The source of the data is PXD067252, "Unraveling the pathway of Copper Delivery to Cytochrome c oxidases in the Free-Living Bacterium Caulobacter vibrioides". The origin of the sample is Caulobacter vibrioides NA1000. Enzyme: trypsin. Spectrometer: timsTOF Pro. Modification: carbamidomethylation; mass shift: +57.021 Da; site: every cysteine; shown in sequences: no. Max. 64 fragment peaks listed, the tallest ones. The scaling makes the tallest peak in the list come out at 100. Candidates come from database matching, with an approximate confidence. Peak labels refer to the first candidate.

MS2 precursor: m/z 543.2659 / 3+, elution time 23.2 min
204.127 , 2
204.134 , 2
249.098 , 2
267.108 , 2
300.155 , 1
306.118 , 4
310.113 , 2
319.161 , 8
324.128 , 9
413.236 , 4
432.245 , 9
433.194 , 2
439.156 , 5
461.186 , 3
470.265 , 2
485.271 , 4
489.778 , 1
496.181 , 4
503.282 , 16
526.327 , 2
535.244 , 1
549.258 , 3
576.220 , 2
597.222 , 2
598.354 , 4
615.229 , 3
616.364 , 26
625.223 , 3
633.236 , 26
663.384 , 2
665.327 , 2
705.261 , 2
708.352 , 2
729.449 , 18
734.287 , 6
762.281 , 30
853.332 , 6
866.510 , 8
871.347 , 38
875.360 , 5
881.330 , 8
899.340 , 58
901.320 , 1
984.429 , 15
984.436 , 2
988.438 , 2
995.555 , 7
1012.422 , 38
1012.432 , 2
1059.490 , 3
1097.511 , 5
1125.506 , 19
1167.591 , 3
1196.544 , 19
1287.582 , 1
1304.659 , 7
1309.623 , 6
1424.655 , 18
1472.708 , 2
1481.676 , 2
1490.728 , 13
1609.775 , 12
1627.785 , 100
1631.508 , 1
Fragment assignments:
y2: 204.134
internal-EH-18: 249.098
internal-EH: 267.108
internal-ALD: 300.155
b3-18: 306.118
internal-HGD: 310.113
y3: 319.161
b3: 324.128
internal-IALD: 413.236
y4: 432.245
a4: 433.194
internal-EHGD: 439.156
b4: 461.186
y5-18: 485.271
y5: 503.282
y6-18: 598.354
b6-18: 615.229
y6: 616.364
b6: 633.236
y13-18(2+): 708.352
y7: 729.449
a7: 734.287
b7: 762.281
y8: 866.510
a8: 871.347
b8-18: 881.330
b8: 899.340
a9: 984.429
y9: 995.555
b9: 1012.422
a10: 1097.511
b10: 1125.506
y11: 1167.591
b11: 1196.544
y12: 1304.659
b12: 1309.623
b13: 1424.655
y14-18: 1472.708
b14: 1481.676
y14: 1490.728
parent: 1627.785
Call: HGEHGDEHLIALDGK - confident
PTMs: none; Mass error: +0.5 ppm; Explained intensity: 90%; Cleavages seen: 12 of 14; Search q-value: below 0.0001; From protein: Phenylalanine--tRNA ligase beta subunit (pheT, Q9A9E5); Protein positions: 281-295; Precursor neutral mass: 1626.776 Da